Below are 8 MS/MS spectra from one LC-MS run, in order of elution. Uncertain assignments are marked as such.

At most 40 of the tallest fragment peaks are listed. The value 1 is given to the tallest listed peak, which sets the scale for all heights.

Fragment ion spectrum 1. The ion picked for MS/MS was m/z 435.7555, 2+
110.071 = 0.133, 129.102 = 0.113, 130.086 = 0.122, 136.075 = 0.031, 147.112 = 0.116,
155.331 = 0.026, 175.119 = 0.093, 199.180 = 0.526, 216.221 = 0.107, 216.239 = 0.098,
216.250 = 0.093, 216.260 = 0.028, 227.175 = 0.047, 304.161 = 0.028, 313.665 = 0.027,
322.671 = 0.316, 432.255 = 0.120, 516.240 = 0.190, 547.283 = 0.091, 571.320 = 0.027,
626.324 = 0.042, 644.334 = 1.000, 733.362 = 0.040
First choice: IIPDREK
Confidence in the match: 0.75
Peak identities: 129.102 [y(1)-H2O]; 130.086 [y(1)-NH3]; 147.112 [y(1)]; 199.180 [a(2)]; 227.175 [b(2)]; 313.665 [y(5)-H2O++]; 322.671 [y(5)++]; 432.255 [y(3)]; 547.283 [y(4)]; 626.324 [y(5)-H2O]; 644.334 [y(5)]

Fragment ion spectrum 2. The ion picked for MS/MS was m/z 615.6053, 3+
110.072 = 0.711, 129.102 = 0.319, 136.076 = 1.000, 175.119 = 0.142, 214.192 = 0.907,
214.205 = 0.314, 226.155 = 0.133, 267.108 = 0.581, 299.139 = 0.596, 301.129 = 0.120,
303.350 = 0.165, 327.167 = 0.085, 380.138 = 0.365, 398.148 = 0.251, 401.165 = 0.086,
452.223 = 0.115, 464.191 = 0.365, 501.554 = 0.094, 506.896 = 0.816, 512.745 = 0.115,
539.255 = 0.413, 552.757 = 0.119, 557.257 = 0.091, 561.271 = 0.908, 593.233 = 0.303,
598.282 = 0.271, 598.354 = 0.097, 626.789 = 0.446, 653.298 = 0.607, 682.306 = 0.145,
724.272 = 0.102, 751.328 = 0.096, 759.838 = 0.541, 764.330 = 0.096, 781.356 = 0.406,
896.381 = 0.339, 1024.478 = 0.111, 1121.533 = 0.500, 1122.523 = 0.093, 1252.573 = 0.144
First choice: no peptide assigned

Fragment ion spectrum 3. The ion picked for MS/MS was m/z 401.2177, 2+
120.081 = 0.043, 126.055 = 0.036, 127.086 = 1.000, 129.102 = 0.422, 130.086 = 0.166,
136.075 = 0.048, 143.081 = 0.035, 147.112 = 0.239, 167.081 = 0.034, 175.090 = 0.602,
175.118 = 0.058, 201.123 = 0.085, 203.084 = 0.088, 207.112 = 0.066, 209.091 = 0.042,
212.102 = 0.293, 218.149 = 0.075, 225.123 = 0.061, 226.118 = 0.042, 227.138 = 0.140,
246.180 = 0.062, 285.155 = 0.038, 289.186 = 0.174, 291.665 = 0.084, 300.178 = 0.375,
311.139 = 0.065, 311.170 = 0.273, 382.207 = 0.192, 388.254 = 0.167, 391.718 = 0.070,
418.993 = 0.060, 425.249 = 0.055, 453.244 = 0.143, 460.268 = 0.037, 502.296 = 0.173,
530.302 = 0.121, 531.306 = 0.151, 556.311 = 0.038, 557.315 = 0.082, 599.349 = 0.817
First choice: AMPNVAAK
Confidence in the match: 0.95
Peak identities: 129.102 [y(1)-H2O]; 130.086 [y(1)-NH3]; 143.081 [internal AA]; 147.112 [y(1)]; 175.090 [a(2)]; 201.123 [y(2)-NH3]; 203.084 [b(2)]; 212.102 [internal PN]; 218.149 [y(2)]; 285.155 [internal NVA]; 289.186 [y(3)]; 291.665 [y(6)-NH3++]; 300.178 [y(6)++]; 311.170 [internal PNV]; 382.207 [internal PNVA]; 388.254 [y(4)]; 453.244 [internal PNVAA]; 502.296 [y(5)]; 599.349 [y(6)]

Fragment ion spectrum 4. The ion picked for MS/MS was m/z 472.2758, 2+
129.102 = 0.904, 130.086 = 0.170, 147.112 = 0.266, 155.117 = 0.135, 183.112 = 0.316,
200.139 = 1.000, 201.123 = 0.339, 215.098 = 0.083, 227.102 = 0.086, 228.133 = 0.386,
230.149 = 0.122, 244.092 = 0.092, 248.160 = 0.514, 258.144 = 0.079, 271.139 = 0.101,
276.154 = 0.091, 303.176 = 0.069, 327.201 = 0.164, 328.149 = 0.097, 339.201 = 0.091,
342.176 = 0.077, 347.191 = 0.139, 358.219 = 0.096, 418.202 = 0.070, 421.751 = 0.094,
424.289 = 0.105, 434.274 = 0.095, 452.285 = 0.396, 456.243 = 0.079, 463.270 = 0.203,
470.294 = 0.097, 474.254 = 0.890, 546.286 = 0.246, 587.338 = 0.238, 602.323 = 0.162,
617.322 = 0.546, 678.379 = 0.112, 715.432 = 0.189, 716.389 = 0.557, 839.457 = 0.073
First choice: EVKIPETK
Confidence in the match: 0.95
Peak identities: 129.102 [y(1)-H2O]; 130.086 [y(1)-NH3]; 147.112 [y(1)]; 201.123 [a(2)]; 230.149 [y(2)-H2O]; 248.160 [y(2)]; 328.149 [internal PET]; 339.201 [b(3)-H2O]; 358.219 [y(6)++]; 452.285 [b(4)-H2O]; 456.243 [y(4)-H2O]; 463.270 [precursor-H2O++]; 470.294 [b(4)]; 474.254 [y(4)]; 587.338 [y(5)]; 678.379 [b(6)-H2O]; 715.432 [y(6)]

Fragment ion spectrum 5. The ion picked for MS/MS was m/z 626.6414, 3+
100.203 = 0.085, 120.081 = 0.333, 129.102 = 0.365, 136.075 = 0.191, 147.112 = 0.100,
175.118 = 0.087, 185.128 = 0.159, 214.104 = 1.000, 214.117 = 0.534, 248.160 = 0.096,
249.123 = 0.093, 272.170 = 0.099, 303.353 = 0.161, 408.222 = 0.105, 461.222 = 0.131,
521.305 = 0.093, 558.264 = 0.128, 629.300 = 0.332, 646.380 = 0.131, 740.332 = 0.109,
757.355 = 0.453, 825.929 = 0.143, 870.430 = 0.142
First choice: TM(+15.99)IIEGIM(+15.99)SIQAGDNPR
Confidence in the match: 0.90
Peak identities: 175.118 [y(1)]; 272.170 [y(2)]; 558.264 [y(5)]; 629.300 [y(6)]; 740.332 [y(7)-NH3]; 757.355 [y(7)]; 870.430 [y(8)]

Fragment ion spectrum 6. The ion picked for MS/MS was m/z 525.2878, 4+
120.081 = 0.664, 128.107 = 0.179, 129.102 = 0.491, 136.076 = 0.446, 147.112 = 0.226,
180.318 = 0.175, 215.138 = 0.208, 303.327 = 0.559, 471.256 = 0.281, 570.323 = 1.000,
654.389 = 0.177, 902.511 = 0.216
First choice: KDGVAVIGGDGQVTFGHTVLK
Confidence in the match: 0.90
Peak identities: 120.081 [F immonium]; 129.102 [y(1)-H2O]; 147.112 [y(1)]; 471.256 [b(5)]; 570.323 [b(6)]; 654.389 [y(6)]; 902.511 [y(8)]

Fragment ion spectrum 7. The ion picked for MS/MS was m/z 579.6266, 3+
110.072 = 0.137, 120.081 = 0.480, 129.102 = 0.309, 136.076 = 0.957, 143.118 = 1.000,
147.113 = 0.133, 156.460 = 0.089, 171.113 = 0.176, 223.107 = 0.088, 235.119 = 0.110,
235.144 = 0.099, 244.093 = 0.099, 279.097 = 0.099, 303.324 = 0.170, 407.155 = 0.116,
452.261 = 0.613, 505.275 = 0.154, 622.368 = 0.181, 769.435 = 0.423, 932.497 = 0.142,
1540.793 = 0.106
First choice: no peptide assigned

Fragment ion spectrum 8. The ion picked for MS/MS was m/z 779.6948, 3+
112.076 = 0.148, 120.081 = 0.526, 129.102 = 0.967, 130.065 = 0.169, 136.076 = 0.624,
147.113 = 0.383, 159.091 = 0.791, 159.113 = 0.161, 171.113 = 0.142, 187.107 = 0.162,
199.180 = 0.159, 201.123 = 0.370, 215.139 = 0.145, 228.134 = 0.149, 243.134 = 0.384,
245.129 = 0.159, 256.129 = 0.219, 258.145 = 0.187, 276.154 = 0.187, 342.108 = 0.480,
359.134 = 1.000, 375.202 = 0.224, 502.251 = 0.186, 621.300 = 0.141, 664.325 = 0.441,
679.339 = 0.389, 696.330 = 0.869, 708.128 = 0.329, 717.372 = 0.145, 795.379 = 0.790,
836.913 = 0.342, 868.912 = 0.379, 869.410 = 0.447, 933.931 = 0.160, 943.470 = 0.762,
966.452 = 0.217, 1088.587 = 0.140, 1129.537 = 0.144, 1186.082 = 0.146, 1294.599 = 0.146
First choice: WGDIEFPTPFGM(+15.99)PEKSPEEK
Confidence in the match: 0.99
Peak identities: 120.081 [F immonium]; 129.102 [y(1)-H2O]; 147.113 [y(1)]; 159.091 [W immonium]; 215.139 [internal IE-CO]; 243.134 [internal IE]; 245.129 [internal FP]; 258.145 [y(2)-H2O]; 276.154 [y(2)]; 359.134 [b(3)]; 502.251 [y(4)]; 664.325 [y(12)-CH4SO++]; 696.330 [y(12)++]; 717.372 [y(6)]; 795.379 [y(14)++]; 836.913 [y(15)-CH4SO++]; 868.912 [y(15)++]; 869.410 [y(15)++ isotope]; 943.470 [y(8)]; 1294.599 [y(11)]

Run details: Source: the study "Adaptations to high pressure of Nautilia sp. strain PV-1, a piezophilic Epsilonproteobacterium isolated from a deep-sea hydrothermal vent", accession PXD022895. Sample species: Nautilia sp. PV-1. Sample conditions: strain: PV-1; material: cells; genome: NZ_CP026530. Enzymatic digestion was performed using trypsin. Data acquired on Q Exactive HF.